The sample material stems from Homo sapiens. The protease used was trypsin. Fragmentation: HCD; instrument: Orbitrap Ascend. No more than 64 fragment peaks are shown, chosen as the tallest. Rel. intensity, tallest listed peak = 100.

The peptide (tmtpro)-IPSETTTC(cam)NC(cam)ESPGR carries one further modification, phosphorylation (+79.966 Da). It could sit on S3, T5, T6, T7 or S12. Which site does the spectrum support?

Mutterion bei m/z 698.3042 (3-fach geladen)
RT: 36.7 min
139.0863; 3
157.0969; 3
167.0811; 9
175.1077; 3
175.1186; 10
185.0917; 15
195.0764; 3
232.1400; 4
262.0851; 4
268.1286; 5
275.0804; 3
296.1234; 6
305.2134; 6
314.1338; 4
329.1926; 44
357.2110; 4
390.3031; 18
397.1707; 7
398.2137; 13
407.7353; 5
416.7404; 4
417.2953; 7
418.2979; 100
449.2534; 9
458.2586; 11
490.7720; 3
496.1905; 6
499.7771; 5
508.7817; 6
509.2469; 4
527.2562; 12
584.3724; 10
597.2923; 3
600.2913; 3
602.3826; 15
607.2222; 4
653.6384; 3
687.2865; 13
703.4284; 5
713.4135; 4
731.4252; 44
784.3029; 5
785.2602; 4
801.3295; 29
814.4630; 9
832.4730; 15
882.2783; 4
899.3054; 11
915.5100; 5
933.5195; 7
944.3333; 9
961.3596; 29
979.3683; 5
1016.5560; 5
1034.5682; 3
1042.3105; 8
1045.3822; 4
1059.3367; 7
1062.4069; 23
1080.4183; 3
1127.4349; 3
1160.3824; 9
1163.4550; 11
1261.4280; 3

For y4 at 496.1905, y7 at 899.3054 and y8 at 1059.3367, S12 gives a match and placement on T7 gives none. The assignment to S12 agrees with y7 at 899.3054, y8 at 1059.3367 and y9 at 1160.3824, while the assignment to T6 does not. b5 at 832.4730, y7 at 899.3054 and y9 at 1160.3824 can be matched with the modification on S12, but not with it on T5. Position of the modification: S12. Written out: (tmtpro)-IPSETTTC(cam)NC(cam)ES(ph)PGR.

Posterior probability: 0.99
Assigned peaks: PS-CO internal = 157.0969 | PS-H2O internal = 167.0811 | y1 = 175.1186 | PS internal = 185.0917 | y2 = 232.1400 | TC(cam) internal = 262.0851 | C(cam)N internal = 275.0804 | PSE-H2O internal = 296.1234 | intact tag = 305.2134 | PSE internal = 314.1338 | y3 = 329.1926 | a1 = 390.3031 | y4-H3PO4 = 398.2137 | b1 = 418.2979 | y4 = 496.1905 | y5-H3PO4 = 527.2562 | b3-H2O = 584.3724 | b3 = 602.3826 | y5-H2O = 607.2222 | y6-H3PO4 = 687.2865 | a4 = 703.4284 | b4-H2O = 713.4135 | b4 = 731.4252 | y6 = 785.2602 | y7-H3PO4 = 801.3295 | b5-H2O = 814.4630 | b5 = 832.4730 | y7-NH3 = 882.2783 | y7 = 899.3054 | b6-H2O = 915.5100 | b6 = 933.5195 | y8-H3PO4 = 961.3596 | b7-H2O = 1016.5560 | b7 = 1034.5682 | y8-NH3 = 1042.3105 | y8 = 1059.3367 | y9-H3PO4 = 1062.4069 | y9 = 1160.3824 | y10-H3PO4 = 1163.4550 | y10 = 1261.4280